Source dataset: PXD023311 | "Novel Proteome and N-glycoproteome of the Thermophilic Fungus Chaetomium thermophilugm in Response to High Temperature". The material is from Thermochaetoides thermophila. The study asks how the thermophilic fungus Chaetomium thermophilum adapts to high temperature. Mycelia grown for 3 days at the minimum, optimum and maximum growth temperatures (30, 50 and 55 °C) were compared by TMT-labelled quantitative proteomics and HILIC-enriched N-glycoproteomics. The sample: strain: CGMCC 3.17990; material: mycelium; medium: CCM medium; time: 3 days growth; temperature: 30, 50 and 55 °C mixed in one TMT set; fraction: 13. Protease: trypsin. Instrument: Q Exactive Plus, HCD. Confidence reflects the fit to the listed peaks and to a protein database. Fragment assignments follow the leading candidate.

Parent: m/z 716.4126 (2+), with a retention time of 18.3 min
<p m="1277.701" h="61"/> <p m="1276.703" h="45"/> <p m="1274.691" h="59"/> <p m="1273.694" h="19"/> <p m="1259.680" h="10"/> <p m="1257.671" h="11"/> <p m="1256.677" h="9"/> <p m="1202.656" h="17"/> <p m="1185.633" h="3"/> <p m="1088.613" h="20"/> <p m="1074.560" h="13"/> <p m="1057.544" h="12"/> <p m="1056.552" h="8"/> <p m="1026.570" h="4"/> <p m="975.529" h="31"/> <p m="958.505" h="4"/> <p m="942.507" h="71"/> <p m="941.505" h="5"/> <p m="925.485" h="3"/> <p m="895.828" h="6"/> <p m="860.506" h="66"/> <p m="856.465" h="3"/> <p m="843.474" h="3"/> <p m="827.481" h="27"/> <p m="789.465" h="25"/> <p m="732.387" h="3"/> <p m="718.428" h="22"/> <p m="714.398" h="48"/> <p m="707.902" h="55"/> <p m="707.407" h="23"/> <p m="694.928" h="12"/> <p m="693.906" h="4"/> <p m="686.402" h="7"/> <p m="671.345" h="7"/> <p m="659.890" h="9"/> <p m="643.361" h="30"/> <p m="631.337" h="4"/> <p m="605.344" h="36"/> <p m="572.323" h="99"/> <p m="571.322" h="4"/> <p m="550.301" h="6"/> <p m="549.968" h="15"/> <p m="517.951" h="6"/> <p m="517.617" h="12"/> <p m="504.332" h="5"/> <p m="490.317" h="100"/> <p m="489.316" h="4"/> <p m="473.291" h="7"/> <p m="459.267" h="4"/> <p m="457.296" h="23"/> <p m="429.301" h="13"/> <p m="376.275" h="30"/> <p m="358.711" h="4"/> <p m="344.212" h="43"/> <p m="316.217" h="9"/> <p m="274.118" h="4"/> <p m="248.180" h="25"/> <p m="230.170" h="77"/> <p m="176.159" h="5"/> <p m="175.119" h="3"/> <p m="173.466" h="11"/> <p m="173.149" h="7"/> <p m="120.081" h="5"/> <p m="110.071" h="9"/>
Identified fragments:
| m/z | ion |
|---|---|
| 230.170 | whole tag |
| 316.217 | a_1 |
| 344.212 | b_1 |
| 376.275 | y_1 |
| 429.301 | a_2 |
| 457.296 | b_2 |
| 473.291 | y_2-NH3 |
| 490.317 | y_2 |
| 572.323 | b_3 |
| 605.344 | y_3 |
| 643.361 | b_4 |
| 686.402 | a_5 |
| 707.407 | prec-H2O 2+ |
| 707.902 | prec-NH3 2+ |
| 714.398 | b_5 |
| 718.428 | y_4 |
| 789.465 | y_5 |
| 827.481 | b_6 |
| 843.474 | y_6-NH3 |
| 860.506 | y_6 |
| 925.485 | b_7-NH3 |
| 942.507 | b_7 |
| 958.505 | y_7-NH3 |
| 975.529 | y_7 |
| 1056.552 | b_8 |
| 1088.613 | y_8 |
Proposed peptides:
  [TMT6plex]-NLDAAIDNK[TMT6plex]	very strong, 99%
Modified residues: a TMT 6/10/11-plex tag on the N-terminus and a TMT 6/10/11-plex tag on K9
Theoretical neutral mass: 1430.8135 Da
Precursor mass error: -2.0 ppm
Protein: Polyadenylate-binding protein (CTHT_0042990, G0SAP2)
Position in protein: 162-170